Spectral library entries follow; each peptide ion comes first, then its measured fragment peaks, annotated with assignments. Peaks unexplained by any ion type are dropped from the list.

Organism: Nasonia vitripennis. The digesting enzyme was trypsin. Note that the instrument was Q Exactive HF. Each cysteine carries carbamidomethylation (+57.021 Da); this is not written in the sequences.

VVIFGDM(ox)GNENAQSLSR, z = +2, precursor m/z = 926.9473
171.149	42	a2+
175.119	20	y1+
199.144	100	b2+
213.161	5	internal VI
233.165	17	internal IF-CO
261.159	12	internal IF
262.151	32	y2+
312.228	39	b3+
320.124	11	internal FGD
358.209	4	y3-NH3+
375.235	15	y3+
433.209	4	internal IFGD
462.268	44	y4+
590.330	19	y5+
611.770	4	y11++
661.360	24	y6+
697.796	6	y13++
739.338	16	y14-CH4SO++
762.825	7	y14-NH3++
771.334	19	y14++
775.406	30	y7+
819.358	4	y15-NH3++
827.872	10	y15++
886.445	6	y8-H2O+
904.443	21	y8+
1018.494	18	y9+
1058.472	5	y10-NH3+
1075.512	43	y10+
1222.548	17	y11+
1330.594	35	y13-CH4SO+
1337.578	13	y12+
1394.599	55	y13+
1541.671	34	y14+
1654.755	11	y15+
Est. probability: 99%

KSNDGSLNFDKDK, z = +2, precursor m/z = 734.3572
129.102	100	y1-H2O+
130.086	8	y1-NH3+
147.112	23	y1+
262.138	30	y2+
390.231	25	y3+
445.199	32	b4+
652.312	8	b12-H2O++
652.781	8	b12-NH3++
661.293	32	b12++
670.296	11	y12++
725.356	41	p-H2O++
725.847	85	p-NH3++
879.455	6	y7+
1023.509	37	y9+
1078.469	18	b10+
1252.575	9	y11+
1321.582	10	b12+
1339.590	34	y12+
Est. probability: 99%

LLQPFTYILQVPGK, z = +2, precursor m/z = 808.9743
120.081	67	immonium F
129.102	29	y1-H2O+
130.086	11	y1-NH3+
136.075	31	immonium Y
147.112	18	y1+
187.107	7	y2-NH3+
197.128	8	internal VP
199.180	90	a2+
200.139	11	internal QV-CO
204.134	13	y2+
217.132	11	internal PF-CO
227.175	55	b2+
228.133	10	internal QV
242.149	19	internal LQ
245.127	9	internal PF
301.186	100	y3+
346.174	11	internal PFT
355.233	28	b3+
400.257	17	y4+
509.237	11	internal PFTY
528.312	11	y5+
622.322	18	internal PFTYI
641.399	19	y6+
686.883	30	y12-H2O++
735.409	16	internal PFTYIL
754.479	15	y7+
845.463	10	b7-H2O+
846.446	10	b7-NH3+
863.466	28	b7+
917.553	9	y8+
1018.594	13	y9+
1072.593	9	b9-NH3+
1165.650	7	y10+
1262.713	59	y11+
Est. probability: 99%

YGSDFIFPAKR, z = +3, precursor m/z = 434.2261
120.081	100	immonium F
136.075	80	immonium Y
175.118	16	y1+
193.096	4	a2+
200.139	3	internal AK
221.092	6	b2+
233.164	7	internal FI-CO
235.106	4	internal DF-CO
236.155	11	y4++
242.077	5	internal GSD-H2O
260.087	8	internal GSD
261.159	4	internal FI
263.101	4	internal DF
303.213	2	y2+
309.688	4	y5++
350.133	5	internal SDF
374.248	5	y3+
407.157	7	internal GSDF
423.148	4	b4+
439.762	3	y7++
471.303	59	y4+
542.221	4	a5+
569.307	6	y10++
570.216	4	b5+
618.370	41	y5+
731.456	14	y6+
878.518	3	y7+
Est. probability: 99%

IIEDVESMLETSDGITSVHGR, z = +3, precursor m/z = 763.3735
171.112	7	internal GI
175.119	16	y1+
199.180	100	a2+
215.139	7	internal IT
227.175	39	b2+
229.117	8	internal VE
232.140	18	y2+
243.134	11	internal IE
245.075	10	internal ED
326.133	6	internal EDV-H2O
344.144	12	internal EDV
358.161	10	internal IED
369.199	26	y3+
457.230	7	internal IEDV
468.271	8	y4+
471.246	13	b4+
555.303	16	y5+
656.348	39	y6+
686.347	9	y13++
795.383	16	y15++
826.453	36	y8+
859.902	7	y16++
941.480	19	y9+
966.956	8	y18++
967.456	11	y18++ isotope
1022.461	9	y19-H2O++
1028.507	32	y10+
1031.477	19	y19++
1129.558	42	y11+
1240.585	7	y12-H2O+
1258.601	36	y12+
1260.595	7	b11+
1371.680	22	y13+
1502.713	8	y14+
1589.754	9	y15+
Est. probability: 99%

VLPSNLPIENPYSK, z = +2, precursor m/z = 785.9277
129.102	25	y1-H2O+
130.086	5	y1-NH3+
136.076	10	immonium Y
147.112	9	y1+
157.097	4	internal PS-CO
185.092	10	internal PS
185.164	20	a2+
200.139	5	internal NL-CO
202.082	3	internal SN
213.160	7	b2+
228.134	4	internal NL
234.144	4	y2+
281.124	9	internal PSN-H2O
299.135	35	internal PSN
412.218	26	internal LPSN
454.227	3	internal PIEN
474.242	4	y8++
494.260	19	y4+
511.285	4	b5+
608.299	10	y5+
624.360	3	b6+
671.332	6	y12-NH3++
679.851	23	y12++
736.386	3	y13++
737.348	8	y6+
850.421	4	y7+
929.469	4	y8-H2O+
930.453	4	y8-NH3+
947.482	100	y8+
1060.565	9	y9+
1174.609	9	y10+
1261.642	10	y11+
1358.696	17	y12+
Est. probability: 99%